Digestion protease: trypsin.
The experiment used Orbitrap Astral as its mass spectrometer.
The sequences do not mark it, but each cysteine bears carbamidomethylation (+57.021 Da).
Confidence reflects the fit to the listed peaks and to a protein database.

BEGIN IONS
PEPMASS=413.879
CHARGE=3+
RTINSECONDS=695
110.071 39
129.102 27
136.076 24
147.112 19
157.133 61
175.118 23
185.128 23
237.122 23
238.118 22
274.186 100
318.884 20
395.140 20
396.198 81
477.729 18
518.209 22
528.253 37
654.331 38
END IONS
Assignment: ALTYHGAHDVR (firm)
Modifications: none
Molecular formula: C54H82N18O16
Explained intensity: 74%
Bonds covered: 6 of 10
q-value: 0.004
Order not shown by the fragments: A1-L2, G6-D9
Ion assignments:
y2	274.186
y7^2	396.198
a2	157.133
imm H	110.071
y6	654.331
y9^2	528.253
imm Y	136.076
b2	185.128
y1	175.118
y8^2	477.729